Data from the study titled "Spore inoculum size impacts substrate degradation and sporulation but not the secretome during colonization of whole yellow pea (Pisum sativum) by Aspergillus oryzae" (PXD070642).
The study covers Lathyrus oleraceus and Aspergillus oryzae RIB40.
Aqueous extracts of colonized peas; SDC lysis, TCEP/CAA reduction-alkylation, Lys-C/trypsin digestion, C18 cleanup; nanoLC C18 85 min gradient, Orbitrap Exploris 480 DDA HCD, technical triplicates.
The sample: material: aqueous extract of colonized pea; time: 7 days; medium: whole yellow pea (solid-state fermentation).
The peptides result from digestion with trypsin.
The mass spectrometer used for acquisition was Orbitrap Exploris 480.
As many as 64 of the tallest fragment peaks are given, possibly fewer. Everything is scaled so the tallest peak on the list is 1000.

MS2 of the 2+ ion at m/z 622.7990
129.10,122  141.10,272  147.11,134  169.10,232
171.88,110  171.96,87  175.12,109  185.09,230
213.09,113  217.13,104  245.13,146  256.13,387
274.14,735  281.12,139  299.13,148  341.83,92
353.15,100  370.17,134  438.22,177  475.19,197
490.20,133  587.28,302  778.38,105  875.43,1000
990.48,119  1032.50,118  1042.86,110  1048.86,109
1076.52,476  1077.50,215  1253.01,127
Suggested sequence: APSNPSC(cam)AAELK (very strong, 99%)
Modifications: carbamidomethylation on C7 | Precursor mass error: -2.6 ppm | Intensity explained: 60% | Backbone bonds with an ion: 6 of 11 | Protein's organism: Aspergillus oryzae | Stretches of unproven order: S6-L11
Assigned peaks: 129.10 (y1-H2O), 141.10 (a2), 147.11 (y1), 169.10 (b2), 185.09 (internal PS), 256.13 (b3), 281.12 (internal PSN-H2O), 299.13 (internal PSN), 353.15 (b4-NH3), 370.17 (b4), 438.22 (y8++), 587.28 (y11++), 778.38 (y7), 875.43 (y8), 1076.52 (y10)